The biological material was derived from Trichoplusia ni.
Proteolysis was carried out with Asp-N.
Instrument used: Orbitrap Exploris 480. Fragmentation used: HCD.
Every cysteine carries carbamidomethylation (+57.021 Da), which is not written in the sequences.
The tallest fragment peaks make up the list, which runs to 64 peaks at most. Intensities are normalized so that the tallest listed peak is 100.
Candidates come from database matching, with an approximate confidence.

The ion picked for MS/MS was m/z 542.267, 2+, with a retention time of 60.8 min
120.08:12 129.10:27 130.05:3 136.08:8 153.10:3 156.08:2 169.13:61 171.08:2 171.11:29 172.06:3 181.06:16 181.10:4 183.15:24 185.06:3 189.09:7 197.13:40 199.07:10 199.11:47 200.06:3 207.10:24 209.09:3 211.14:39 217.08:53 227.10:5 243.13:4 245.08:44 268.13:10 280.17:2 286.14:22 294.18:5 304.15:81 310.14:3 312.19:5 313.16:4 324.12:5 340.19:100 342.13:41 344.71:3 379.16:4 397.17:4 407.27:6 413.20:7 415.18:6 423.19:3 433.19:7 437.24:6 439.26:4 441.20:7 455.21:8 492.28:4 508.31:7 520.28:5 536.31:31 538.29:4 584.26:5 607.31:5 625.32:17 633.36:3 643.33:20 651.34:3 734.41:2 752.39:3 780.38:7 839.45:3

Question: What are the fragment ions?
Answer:
207.10	y2
304.15	y3
433.19	y4
643.33	y6
839.45	y8
245.08	b2
342.13	b3
441.20	b4
651.34	b6
780.38	b7
189.09	y2-H2O
286.14	y3-H2O
415.18	y4-H2O
625.32	y6-H2O
324.12	b3-H2O
423.19	b4-H2O
217.08	a2
413.20	a4
752.39	a7
294.18	internal-PVP
340.19	internal-PLE
407.27	internal-PVPL
437.24	internal-PLEP
439.26	internal-VPLE
536.31	internal-PVPLE
538.29	internal-PLEPT
633.36	internal-PVPLEP

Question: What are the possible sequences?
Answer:
* DEPVPLEPTS (99%)

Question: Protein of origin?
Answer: 40S ribosomal protein S3 (LOC113506500, A0A7E5WWC3), residues 216 to 225 (not unique: other genes encoding it, 1).